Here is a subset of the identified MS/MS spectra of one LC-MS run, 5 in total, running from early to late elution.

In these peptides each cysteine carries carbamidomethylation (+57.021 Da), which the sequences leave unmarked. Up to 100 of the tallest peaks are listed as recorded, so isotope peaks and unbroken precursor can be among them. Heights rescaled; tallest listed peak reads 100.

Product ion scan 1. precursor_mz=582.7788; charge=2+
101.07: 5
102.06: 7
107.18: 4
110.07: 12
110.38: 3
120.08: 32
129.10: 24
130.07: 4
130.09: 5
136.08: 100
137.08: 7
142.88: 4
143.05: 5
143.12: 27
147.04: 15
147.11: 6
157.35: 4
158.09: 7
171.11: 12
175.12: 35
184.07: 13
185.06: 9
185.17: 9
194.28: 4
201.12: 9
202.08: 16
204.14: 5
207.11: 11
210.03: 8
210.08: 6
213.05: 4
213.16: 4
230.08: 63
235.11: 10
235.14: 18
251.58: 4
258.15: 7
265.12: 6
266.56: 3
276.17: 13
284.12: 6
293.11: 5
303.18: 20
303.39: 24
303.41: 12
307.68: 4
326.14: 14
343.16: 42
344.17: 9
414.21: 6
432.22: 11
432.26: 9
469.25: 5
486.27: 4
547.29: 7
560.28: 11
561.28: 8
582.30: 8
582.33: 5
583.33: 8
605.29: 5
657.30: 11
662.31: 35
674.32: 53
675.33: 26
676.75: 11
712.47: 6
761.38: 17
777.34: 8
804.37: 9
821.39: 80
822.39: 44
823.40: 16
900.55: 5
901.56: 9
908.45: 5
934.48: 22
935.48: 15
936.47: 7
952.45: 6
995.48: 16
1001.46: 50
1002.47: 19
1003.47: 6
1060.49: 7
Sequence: NDLFNQEQR isolated at M+1
Chance of being right: 99%
Bonds covered: 7 of 8
Order not fixed by the main ion series: N1-D2
Peak labels: 175.12 [y1], 303.18 [y2], 432.22 [y3], 560.28 [y4], 674.32 [y5], 821.39 [y6], 934.48 [y7], 230.08 [b2], 343.16 [b3], 158.09 [y1-NH3], 414.21 [y3-H2O], 657.30 [y5-NH3], 804.37 [y6-NH3], 213.05 [b2-NH3], 326.14 [b3-NH3], 202.08 [a2], 101.07 [Q immonium], 102.06 [E immonium], 120.08 [F immonium], 344.17 [b3 M+1], 561.28 [y4 M+1], 675.33 [y5 M+1], 822.39 [y6 M+1], 823.40 [y6 M+2], 935.48 [y7 M+1]

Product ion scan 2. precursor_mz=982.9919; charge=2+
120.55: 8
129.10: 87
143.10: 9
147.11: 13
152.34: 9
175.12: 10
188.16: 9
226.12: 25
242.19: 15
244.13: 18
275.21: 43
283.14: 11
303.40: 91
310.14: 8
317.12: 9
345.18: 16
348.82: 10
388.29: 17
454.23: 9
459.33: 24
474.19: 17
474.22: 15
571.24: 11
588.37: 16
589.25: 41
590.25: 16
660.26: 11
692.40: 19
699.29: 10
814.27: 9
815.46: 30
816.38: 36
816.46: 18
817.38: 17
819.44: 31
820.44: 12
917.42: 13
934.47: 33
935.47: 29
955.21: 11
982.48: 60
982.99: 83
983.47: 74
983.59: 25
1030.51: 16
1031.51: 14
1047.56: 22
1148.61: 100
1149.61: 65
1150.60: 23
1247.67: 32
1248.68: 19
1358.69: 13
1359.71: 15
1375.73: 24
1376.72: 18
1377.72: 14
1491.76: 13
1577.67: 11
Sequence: DKTEDQVTIDCAEAIKK isolated at M+1
Chance of being right: 99%
Bonds covered: 14 of 16
Order not fixed by the main ion series: D1-K2, C11-A12
Peak labels: 147.11 [y1], 275.21 [y2], 388.29 [y3], 459.33 [y4], 588.37 [y5], 819.44 [y7], 934.47 [y8], 1047.56 [y9], 1148.61 [y10], 1247.67 [y11], 1375.73 [y12], 244.13 [b2], 345.18 [b3], 474.22 [b4], 589.25 [b5], 816.38 [b7], 917.42 [b8], 1030.51 [b9], 129.10 [y1-H2O], 226.12 [b2-H2O], 571.24 [b5-H2O], 699.29 [b6-H2O], 982.48 [precursor^2], 242.19 [int(IK)], 474.19 [int(TEDQ)], 590.25 [b5 M+1], 817.38 [b7 M+1], 820.44 [y7 M+1], 935.47 [y8 M+1], 982.99 [precursor^2 M+1], 1031.51 [b9 M+1], 1149.61 [y10 M+1], 1150.60 [y10 M+2], 1248.68 [y11 M+1], 1376.72 [y12 M+1], 1377.72 [y12 M+2]

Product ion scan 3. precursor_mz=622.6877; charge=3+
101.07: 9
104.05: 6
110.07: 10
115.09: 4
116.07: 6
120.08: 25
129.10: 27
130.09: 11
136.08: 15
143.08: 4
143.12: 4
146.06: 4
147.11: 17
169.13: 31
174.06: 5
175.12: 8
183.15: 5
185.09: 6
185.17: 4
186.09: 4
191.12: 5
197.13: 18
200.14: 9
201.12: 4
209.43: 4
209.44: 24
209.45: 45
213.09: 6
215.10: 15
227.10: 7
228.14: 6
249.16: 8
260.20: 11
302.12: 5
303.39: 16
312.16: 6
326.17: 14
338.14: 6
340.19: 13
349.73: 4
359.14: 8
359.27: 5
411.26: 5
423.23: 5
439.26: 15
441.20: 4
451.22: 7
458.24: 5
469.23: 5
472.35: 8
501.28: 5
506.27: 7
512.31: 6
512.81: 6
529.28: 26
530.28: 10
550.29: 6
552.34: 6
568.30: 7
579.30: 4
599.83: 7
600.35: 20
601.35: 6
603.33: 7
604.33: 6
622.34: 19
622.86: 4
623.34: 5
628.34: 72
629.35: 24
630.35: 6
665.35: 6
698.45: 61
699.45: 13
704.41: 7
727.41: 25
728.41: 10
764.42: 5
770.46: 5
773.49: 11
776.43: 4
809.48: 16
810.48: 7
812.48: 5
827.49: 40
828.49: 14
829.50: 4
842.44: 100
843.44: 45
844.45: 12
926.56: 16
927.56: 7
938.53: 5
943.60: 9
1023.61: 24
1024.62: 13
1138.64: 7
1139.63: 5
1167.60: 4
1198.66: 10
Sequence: TREAAVVDPVEPELVIK isolated at M+1
Chance of being right: 99%
Bonds covered: 12 of 16
Order not fixed by the main ion series: T1-A4, P12-E13
Peak labels: 147.11 [y1], 260.20 [y2], 359.27 [y3], 472.35 [y4], 698.45 [y6], 349.73 [y6^2], 827.49 [y7], 926.56 [y8], 1023.61 [y9], 512.31 [y9^2], 1138.64 [y10], 704.41 [y13^2], 458.24 [b4], 529.28 [b5], 628.34 [b6], 727.41 [b7], 842.44 [b8], 1167.60 [b11], 129.10 [y1-H2O], 130.09 [y1-NH3], 809.48 [y7-H2O], 501.28 [a5], 600.35 [a6], 115.09 [int(AA-CO)], 143.08 [int(AA)], 169.13 [int(PV-CO)], 185.09 [int(DP-CO)], 197.13 [int(PV)], 213.09 [int(DP)], 215.10 [int(VD)], 227.10 [int(EP)], 312.16 [int(VDP)], 326.17 [int(PVE)], 340.19 [int(PEL)], 423.23 [int(PVEP)], 439.26 [int(PELV)], 441.20 [int(DPVE)], 469.23 [int(EPEL)], 552.34 [int(PELVI)], 665.35 [int(PVEPEL)], 512.81 [y9^2 M+1], 530.28 [b5 M+1], 601.35 [a6 M+1], 629.35 [b6 M+1], 630.35 [b6 M+2], 699.45 [y6 M+1], 728.41 [b7 M+1], 810.48 [y7-H2O M+1], 828.49 [y7 M+1], 829.50 [y7 M+2], 843.44 [b8 M+1], 844.45 [b8 M+2], 927.56 [y8 M+1], 1024.62 [y9 M+1], 1139.63 [y10 M+1]

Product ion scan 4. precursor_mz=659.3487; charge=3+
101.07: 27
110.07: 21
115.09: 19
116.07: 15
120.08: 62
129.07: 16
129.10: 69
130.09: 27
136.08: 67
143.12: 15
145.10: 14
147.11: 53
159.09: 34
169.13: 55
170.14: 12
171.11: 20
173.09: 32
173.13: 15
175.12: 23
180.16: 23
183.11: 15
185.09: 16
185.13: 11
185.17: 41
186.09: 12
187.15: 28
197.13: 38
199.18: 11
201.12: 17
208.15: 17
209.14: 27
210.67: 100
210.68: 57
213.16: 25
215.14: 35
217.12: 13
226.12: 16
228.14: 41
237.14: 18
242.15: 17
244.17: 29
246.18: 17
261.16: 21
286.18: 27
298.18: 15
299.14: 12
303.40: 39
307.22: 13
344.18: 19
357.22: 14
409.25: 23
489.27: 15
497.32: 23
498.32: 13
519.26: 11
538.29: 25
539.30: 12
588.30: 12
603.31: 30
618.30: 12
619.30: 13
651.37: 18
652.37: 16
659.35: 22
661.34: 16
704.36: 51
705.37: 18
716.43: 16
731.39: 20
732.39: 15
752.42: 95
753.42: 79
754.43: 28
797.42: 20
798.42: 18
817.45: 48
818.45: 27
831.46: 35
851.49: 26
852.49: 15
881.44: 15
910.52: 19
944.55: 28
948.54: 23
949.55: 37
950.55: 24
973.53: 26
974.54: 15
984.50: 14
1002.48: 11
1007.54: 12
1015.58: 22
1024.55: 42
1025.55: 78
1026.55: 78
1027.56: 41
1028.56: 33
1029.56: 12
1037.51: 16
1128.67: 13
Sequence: ANNVQYGLAAGVITNDINK isolated at M+1
Chance of being right: 98%
Bonds covered: 8 of 18
Order not fixed by the main ion series: A1-N2, N3-A10, G11-V12, D16-I17
Peak labels: 147.11 [y1], 261.16 [y2], 489.27 [y4], 603.31 [y5], 704.36 [y6], 817.45 [y7], 973.53 [y9], 186.09 [b2], 129.10 [y1-H2O], 130.09 [y1-NH3], 357.22 [y3-NH3], 984.50 [b10-H2O], 101.07 [Q immonium], 136.08 [Y immonium], 705.37 [y6 M+1], 818.45 [y7 M+1], 974.54 [y9 M+1]

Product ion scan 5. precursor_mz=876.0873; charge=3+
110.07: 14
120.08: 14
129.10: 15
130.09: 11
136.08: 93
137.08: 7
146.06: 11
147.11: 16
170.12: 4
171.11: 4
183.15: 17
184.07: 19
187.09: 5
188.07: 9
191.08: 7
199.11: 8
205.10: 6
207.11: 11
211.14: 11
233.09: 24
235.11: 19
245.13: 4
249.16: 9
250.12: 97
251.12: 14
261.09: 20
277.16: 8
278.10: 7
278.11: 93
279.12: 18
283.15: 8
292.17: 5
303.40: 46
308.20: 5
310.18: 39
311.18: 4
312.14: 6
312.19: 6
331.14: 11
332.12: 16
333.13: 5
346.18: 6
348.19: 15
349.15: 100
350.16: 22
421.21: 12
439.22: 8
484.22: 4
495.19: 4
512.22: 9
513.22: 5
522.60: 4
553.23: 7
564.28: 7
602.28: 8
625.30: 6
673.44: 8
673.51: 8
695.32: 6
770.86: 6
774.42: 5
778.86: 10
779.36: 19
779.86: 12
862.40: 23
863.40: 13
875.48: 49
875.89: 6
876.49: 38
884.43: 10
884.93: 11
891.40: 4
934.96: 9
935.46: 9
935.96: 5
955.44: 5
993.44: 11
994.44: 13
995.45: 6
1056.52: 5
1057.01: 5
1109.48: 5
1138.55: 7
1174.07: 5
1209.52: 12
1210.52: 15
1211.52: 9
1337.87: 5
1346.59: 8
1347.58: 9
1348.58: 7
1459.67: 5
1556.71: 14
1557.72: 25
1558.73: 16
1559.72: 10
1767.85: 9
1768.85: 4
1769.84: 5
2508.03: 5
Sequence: NYAYLMTPLPLHTDMPYYEYK isolated at M+3
Chance of being right: 99%
Bonds covered: 14 of 20
Order not fixed by the main ion series: N1-Y2, M6-L9, T13-D14, P16-Y17
Peak labels: 147.11 [y1], 310.18 [y2], 439.22 [y3], 602.28 [y4], 862.40 [y6], 993.44 [y7], 1209.52 [y9], 1346.59 [y10], 1459.67 [y11], 1556.71 [y12], 778.86 [y12^2], 1056.52 [y17^2], 278.11 [b2], 349.15 [b3], 512.22 [b4], 625.30 [b5], 129.10 [y1-H2O], 130.09 [y1-NH3], 292.17 [y2-H2O], 421.21 [y3-H2O], 261.09 [b2-NH3], 331.14 [b3-H2O], 332.12 [b3-NH3], 495.19 [b4-NH3], 250.12 [a2], 484.22 [a4], 171.11 [int(TP-CO)], 183.15 [int(PL-CO)], 199.11 [int(TP)], 207.11 [int(YA-CO)], 211.14 [int(PL)], 235.11 [int(YA)], 245.13 [int(LM)], 249.16 [int(YL-CO)], 277.16 [int(YL)], 308.20 [int(PLP)], 312.19 [int(TPL)], 346.18 [int(LMT)], 348.19 [int(AYL)], 553.23 [int(PYYE)], 564.28 [int(PLHTD)], 695.32 [int(PLHTDM)], 110.07 [H immonium], 136.08 [Y immonium], 137.08 [Y immonium M+1], 251.12 [a2 M+1], 279.12 [b2 M+1], 311.18 [y2 M+1], 333.13 [b3-NH3 M+1], 350.16 [b3 M+1], 513.22 [b4 M+1], 779.36 [y12^2 M+1], 779.86 [y12^2 M+2], 863.40 [y6 M+1], 994.44 [y7 M+1], 995.45 [y7 M+2], 1057.01 [y17^2 M+1], 1210.52 [y9 M+1], 1211.52 [y9 M+2], 1347.58 [y10 M+1], 1348.58 [y10 M+2], 1557.72 [y12 M+1], 1558.73 [y12 M+2], 1559.72 [y12 M+3]

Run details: Taxonomy: Drosophila melanogaster. Larvae grown on holidic food with light or isotope-labelled serine; total larval proteins reduced, alkylated, trypsin-digested, desalted on C18; LC-MS/MS on Q Exactive HF. Proteins were proteolysed with trypsin. Tandem mass spectra were obtained by HCD.